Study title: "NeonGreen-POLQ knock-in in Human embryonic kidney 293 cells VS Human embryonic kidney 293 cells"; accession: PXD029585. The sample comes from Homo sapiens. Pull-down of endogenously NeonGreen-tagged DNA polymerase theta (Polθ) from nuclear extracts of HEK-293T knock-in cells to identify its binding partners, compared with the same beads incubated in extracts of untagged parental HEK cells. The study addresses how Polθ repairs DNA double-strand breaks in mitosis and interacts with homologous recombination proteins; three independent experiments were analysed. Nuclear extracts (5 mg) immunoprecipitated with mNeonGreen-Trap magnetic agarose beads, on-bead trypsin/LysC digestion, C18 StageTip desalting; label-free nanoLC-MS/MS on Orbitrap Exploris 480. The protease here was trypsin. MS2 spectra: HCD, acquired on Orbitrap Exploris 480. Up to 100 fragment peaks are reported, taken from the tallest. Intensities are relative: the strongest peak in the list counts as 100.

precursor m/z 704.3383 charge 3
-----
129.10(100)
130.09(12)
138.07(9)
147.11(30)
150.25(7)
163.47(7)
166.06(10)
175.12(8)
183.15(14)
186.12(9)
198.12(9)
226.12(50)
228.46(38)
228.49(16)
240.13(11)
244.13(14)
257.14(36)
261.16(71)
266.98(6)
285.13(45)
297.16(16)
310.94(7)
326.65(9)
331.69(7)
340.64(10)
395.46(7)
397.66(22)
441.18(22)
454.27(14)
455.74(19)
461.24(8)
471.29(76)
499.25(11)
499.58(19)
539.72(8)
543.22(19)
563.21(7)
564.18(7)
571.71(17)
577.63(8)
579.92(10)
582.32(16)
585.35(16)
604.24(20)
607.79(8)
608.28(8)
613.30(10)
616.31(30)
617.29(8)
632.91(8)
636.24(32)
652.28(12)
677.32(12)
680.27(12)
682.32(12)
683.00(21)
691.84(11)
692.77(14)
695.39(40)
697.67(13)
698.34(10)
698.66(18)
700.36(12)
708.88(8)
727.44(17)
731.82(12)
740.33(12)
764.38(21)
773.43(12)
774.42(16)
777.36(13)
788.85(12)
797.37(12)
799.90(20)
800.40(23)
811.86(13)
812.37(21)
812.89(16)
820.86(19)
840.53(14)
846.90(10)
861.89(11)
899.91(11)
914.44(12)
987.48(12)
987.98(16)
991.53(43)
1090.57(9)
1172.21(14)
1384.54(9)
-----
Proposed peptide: HFEEHNSM(+15.99)NELKQPINK - near certain
Formula: C90H139N27O30S
Calculated mass: 2109.9902 Da
Error: +1.4 ppm
Explained intensity: 48%
Cleavages seen: 12 of 16
Precursor neutral mass: 2109.993 Da
Order taken from the database: M8-N9, K12-Q13, P14-I15
Fragment annotation: 129.10 (y1-H2O), 130.09 (y1-NH3), 147.11 (y1), 244.13 (y2-NH3), 257.14 (a2), 261.16 (y2), 285.13 (b2), 340.64 (b5++), 397.66 (b6++), 441.18 (b7++), 454.27 (y4-NH3), 471.29 (y4), 543.22 (b4), 563.21 (b9-NH3++), 571.71 (b9++), 582.32 (y5-NH3), 636.24 (b10++), 652.28 (a5), 680.27 (b5), 683.00 (precursor-CH4SO+++), 692.77 (b11++), 698.34 (precursor-H2O+++), 698.66 (precursor-NH3+++), 727.44 (y6), 811.86 (b13-H2O++), 812.37 (b13-H2O++ isotope), 820.86 (b13++), 840.53 (y7), 987.48 (y16++), 987.98 (y16++ isotope), 1384.54 (b11)